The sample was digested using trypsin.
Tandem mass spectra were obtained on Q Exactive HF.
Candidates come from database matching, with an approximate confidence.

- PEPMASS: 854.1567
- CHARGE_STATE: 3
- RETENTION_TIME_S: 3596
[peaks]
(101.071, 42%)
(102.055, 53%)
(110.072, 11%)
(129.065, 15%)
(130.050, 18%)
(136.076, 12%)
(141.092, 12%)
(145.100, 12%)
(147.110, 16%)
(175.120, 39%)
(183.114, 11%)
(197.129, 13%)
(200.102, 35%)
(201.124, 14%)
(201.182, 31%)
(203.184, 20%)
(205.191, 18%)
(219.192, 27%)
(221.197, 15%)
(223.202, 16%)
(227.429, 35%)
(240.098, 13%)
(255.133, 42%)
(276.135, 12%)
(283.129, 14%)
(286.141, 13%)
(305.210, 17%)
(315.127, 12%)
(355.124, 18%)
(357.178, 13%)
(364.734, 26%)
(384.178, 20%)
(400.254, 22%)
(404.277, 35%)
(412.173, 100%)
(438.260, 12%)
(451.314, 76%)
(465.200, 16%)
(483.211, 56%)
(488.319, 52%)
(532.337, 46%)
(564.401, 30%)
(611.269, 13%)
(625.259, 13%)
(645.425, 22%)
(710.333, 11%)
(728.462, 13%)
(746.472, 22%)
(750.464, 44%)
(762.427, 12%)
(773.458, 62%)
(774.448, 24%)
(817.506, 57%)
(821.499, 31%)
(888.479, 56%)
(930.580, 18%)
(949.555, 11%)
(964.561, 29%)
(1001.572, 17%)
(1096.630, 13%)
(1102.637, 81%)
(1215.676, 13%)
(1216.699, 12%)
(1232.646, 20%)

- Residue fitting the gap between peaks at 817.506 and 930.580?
  The gap equals 113.074 and corresponds to leucine or isoleucine (L/I), which has a residue mass of 113.084.

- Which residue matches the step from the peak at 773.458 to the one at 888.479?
  The gap equals 115.021 and corresponds to asparagine (N) with deamidation, which has a residue mass of 115.027.

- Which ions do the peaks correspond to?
  Q immonium (101.071), y1 (175.120), internal IGD (286.141), whole tag (305.210), internal AIGD (357.178), b1 (404.277), y4 (488.319), b2 (532.337), b3 (645.425), b4-H2O (728.462), b4 (746.472), y7 (773.458), b5 (817.506), y8 (888.479), b6 (930.580), y9 (1001.572), b8 (1102.637), y12 (1232.646)

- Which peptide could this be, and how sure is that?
  (itraq8)-VQITAIGDILGSSIN(deam)GLDSLIR
Posterior probability: 98%

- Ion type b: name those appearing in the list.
  b1, b2, b3, b4, b5, b6 and b8.

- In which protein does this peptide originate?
  CD109 antigen (CD109, A0A452FLW9), residues 895 to 916 (not unique: other genes encoding it, 2).